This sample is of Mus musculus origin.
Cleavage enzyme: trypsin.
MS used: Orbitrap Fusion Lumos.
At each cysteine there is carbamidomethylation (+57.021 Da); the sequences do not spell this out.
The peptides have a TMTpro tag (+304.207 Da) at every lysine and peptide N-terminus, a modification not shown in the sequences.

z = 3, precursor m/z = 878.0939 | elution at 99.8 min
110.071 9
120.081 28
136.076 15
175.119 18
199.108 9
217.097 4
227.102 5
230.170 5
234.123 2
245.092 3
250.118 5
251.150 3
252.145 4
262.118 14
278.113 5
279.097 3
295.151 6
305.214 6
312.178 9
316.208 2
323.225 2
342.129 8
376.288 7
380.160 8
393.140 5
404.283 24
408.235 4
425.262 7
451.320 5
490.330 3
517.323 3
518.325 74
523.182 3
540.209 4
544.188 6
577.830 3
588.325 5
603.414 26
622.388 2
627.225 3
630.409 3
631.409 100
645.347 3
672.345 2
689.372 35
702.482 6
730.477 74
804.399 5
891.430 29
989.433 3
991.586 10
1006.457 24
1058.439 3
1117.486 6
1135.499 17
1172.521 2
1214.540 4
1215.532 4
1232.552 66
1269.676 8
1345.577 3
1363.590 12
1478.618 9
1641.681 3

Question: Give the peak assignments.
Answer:
- 175.119: y1
- 312.178: y2
- 425.262: y3
- 588.325: y4
- 689.372: y5
- 804.399: y6
- 891.430: y7
- 1006.457: y8
- 1135.499: y9
- 1232.552: y10
- 1363.590: y11
- 1478.618: y12
- 1641.681: y13
- 404.283: b1
- 518.325: b2
- 631.409: b3
- 730.477: b4
- 991.586: b6
- 1269.676: b8
- 295.151: y2-NH3
- 408.235: y3-NH3
- 672.345: y5-NH3
- 989.433: y8-NH3
- 1117.486: y9-H2O
- 1214.540: y10-H2O
- 1215.532: y10-NH3
- 1345.577: y11-H2O
- 376.288: a1
- 490.330: a2
- 603.414: a3
- 702.482: a4
- 199.108: internal-PE-CO
- 227.102: internal-PE
- 234.123: internal-FN-CO
- 250.118: internal-NY-CO
- 251.150: internal-LH
- 262.118: internal-FN
- 278.113: internal-NY
- 279.097: internal-YD
- 342.129: internal-PED
- 393.140: internal-NYD
- 540.209: internal-FNYD
- 544.188: internal-PEDSD
- 110.071: imm(H)
- 120.081: imm(F)
- 136.076: imm(Y)
- 305.214: cleaved tag

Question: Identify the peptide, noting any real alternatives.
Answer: VNIVFNYDMPEDSDTYLHR
Probability: 99%